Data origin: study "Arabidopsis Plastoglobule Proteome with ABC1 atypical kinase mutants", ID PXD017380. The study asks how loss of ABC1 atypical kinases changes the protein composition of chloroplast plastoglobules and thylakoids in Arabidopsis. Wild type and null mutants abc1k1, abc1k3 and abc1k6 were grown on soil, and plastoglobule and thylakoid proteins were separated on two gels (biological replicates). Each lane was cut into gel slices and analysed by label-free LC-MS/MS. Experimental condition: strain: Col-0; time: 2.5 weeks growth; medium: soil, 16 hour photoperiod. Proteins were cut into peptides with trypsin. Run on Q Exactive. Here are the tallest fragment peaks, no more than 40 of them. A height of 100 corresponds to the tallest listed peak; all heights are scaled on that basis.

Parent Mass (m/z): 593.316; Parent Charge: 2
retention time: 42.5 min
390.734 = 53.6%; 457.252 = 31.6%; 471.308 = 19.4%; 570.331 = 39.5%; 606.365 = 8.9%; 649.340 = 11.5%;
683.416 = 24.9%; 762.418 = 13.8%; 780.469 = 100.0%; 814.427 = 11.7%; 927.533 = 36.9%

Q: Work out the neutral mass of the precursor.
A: 1184.617 Da, calculated as (m/z − 1.00728) × 2.

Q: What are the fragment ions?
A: 457.252 y3, 570.331 y4, 683.416 y5, 780.469 y6, 390.734 y6++, 927.533 y7

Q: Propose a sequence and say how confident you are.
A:
- EEFPLLFYK	0.99

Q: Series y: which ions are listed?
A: y3, y4, y5, y6 and y7.

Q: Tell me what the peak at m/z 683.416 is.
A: The ion observed at m/z 683.416 is y5. It represents the last 5 residues (LLFYK), charge 1+.

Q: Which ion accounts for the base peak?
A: m/z 780.469 is labelled y6, which refers to the last 6 residues (PLLFYK), charge 1+.

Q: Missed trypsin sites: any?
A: Zero missed sites.